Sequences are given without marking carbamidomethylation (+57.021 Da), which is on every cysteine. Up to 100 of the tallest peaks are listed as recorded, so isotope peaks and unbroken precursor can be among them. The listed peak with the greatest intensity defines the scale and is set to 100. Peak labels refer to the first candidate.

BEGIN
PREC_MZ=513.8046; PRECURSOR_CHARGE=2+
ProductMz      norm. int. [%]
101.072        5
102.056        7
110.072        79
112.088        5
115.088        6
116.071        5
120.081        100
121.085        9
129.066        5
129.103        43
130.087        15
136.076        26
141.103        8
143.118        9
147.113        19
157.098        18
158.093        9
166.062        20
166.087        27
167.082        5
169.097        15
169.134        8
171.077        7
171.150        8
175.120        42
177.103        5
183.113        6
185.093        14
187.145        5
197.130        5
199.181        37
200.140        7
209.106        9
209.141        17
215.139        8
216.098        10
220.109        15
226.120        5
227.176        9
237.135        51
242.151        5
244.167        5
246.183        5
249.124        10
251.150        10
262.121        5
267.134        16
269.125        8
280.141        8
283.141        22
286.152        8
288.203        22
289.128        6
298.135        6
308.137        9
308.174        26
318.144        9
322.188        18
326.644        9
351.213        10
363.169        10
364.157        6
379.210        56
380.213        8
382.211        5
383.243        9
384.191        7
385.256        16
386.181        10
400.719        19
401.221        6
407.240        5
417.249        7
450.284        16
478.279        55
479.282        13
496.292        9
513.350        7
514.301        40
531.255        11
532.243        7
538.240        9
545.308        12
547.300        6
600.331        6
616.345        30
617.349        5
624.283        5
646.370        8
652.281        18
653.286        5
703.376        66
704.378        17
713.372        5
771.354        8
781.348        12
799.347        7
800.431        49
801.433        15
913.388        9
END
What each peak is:
175.120: y1 +R
288.203: y2 +I
417.249: y3 +E
545.308: y4 +Q
616.345: y5 +A
703.376: y6 +S
800.431: y7 +P
400.719: y7²⁺
227.176: b2 +LL
158.093: y1-NH3
199.181: a2
384.191: PSAQ internal
101.072: imm. Q
102.056: imm. E
112.088: imm. R-NH3
401.221: y7²⁺ isotope
617.349: y5 isotope
704.378: y6 isotope
801.433: y7 isotope
Putative IDs: {"LLPSAQEIR": "90%"}
Mods: none | Monoisotopic mass: 1025.5869 Da | Mass error: +7.5 ppm | Cleavages seen: 7 of 8 | From protein: KH domain-containing protein (NCU05266, Q7S859) | Protein positions: 429-437 | Organism: Neurospora crassa

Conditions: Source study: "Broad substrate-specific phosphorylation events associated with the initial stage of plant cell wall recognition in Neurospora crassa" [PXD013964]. The sample derives from Neurospora crassa. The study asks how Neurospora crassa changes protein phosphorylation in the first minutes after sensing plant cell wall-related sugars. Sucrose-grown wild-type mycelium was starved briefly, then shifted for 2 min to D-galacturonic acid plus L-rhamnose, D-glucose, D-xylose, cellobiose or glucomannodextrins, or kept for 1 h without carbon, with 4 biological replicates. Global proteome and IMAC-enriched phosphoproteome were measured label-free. Recorded for this sample: strain: FGSC 2489; genotype: wild type; medium: Vogel's salts, pre-grown on 2% sucrose; treatment: D-xylose; dose: 2 mM; time: 2 minute. Proteins were proteolysed with trypsin. For these measurements the instrument was Q Exactive.